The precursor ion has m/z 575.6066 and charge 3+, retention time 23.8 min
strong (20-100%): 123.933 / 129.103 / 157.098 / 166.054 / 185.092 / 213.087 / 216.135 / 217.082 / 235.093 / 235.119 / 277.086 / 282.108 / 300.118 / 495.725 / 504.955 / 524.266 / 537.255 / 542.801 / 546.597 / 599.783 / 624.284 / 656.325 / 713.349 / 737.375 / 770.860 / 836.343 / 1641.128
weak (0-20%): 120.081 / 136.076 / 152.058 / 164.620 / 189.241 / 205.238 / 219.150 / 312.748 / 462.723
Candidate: SPDNIEKGM[Oxidation]ISSSKTD (prob. 0.99)
Modified residues: oxidation on M9 | Explained intensity: 51% | Bond coverage: 9 of 15 | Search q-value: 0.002 | Protein match: Next to BRCA1 gene 1 protein (NBR1, Q14596) | Residues: 486-501 | Order not shown by the fragments: E6-M9, S12-K14, T15-D16
Annotation: a2 at 157.10, y14^2+ at 770.86, internal-PD at 213.09, y6 at 624.28, y2 at 235.09, y11^2+ at 599.78, b2 at 185.09, b3 at 300.12, y15^3+ at 546.60, y13^2+ at 713.35, y7 at 737.38, y5 at 537.26, b3-H2O at 282.11, internal-SK at 216.14, y2-H2O at 217.08, y12^2+ at 656.33

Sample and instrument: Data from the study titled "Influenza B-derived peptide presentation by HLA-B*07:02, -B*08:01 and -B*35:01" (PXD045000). organism=Homo sapiens. Recorded for this sample: strain: C1R.B*35:01; material: B-lymphoblastoid cells; genotype: transfected with HLA-B*35:01; treatment: uninfected; extract: HLA class I peptides immunopurified with W6/32 antibody; fraction: pool 2. The peptides were analyzed without enzymatic digestion. Instrument: Q Exactive.